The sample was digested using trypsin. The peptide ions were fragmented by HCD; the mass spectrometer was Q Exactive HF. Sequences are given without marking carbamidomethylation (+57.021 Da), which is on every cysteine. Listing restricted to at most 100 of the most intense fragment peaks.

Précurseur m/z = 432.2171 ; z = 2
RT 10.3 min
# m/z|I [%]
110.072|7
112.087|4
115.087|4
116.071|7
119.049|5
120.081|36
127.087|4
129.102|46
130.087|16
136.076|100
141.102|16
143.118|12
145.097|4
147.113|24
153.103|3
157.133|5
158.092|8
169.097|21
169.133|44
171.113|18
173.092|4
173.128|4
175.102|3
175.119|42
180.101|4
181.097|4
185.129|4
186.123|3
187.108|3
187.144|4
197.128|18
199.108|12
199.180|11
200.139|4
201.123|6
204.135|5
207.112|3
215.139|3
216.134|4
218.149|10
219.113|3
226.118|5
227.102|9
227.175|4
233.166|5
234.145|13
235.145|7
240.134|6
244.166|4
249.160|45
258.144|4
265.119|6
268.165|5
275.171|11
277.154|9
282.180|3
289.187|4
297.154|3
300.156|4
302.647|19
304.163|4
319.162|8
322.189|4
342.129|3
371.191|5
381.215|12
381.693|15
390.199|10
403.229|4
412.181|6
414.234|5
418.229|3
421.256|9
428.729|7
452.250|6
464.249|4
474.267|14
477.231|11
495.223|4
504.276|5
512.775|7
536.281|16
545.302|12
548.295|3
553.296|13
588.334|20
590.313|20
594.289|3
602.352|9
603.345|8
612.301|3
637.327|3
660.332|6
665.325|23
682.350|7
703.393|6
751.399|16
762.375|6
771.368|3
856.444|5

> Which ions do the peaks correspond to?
{"y1 +R": 175.12, "y2 +F": 322.19, "y3 +V": 421.26, "y4 +D": 536.28, "y5 +E": 665.33, "y6 +P": 762.38, "y6^2": 381.69, "b2 +TP": 199.11, "y1-NH3": 158.09, "b2-H2O": 181.10, "a2": 171.11, "a3": 300.16, "Imm-R-NH3": 112.09, "Imm-F": 120.08}

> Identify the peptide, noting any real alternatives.
1. TPEDVFR (0.99)

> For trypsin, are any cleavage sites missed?
No missed sites.